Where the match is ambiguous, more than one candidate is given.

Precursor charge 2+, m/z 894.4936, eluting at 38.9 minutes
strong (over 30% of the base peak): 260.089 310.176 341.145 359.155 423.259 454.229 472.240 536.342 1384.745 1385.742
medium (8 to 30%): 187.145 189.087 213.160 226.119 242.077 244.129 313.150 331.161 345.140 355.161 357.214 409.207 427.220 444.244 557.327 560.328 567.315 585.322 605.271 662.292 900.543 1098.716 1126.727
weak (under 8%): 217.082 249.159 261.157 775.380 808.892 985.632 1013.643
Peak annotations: 331.161 [y4-17] | 605.271 [y6] | 662.292 [y7] | 775.380 [y8] | 900.543 [b8] | 985.632 [a9] | 1013.643 [b9] | 1098.716 [a10] | 1126.727 [b10]
Possible peptides:
* RPTPVHVIIIGPC(cam)GSGK (90%)
Calculated mass: 1786.9876 Da | Precursor error: -8.4 ppm | Explained intensity: 13% | Cleavages seen: 4 of 16 | Protein: Uncharacterized protein (LMXM_16_0020, E9AQF8) | Observed mass: 1786.973 Da | Residues whose order the peaks leave open: R1-I8, P12-K17

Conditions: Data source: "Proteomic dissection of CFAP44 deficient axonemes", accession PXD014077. The sample analysed here came from Leishmania mexicana MHOM/GT/2001/U1103. The study asks how loss of the axonemal protein CFAP44 changes the protein composition of the Leishmania mexicana flagellar axoneme. Flagellar skeletons were purified from CFAP44 knockout promastigotes and the parental Cas9 T7 line and compared by label-free quantitative proteomics. Conditions of this sample: strain: MHOM/GT/2001/U1103 Cas9 T7; material: flagellar skeletons (axonemes) of promastigotes; genotype: parental (Cas9 T7); extract: detergent- and salt-insoluble flagellar skeleton fraction. Enzyme: trypsin. MS2 spectra: HCD, acquired on Q Exactive.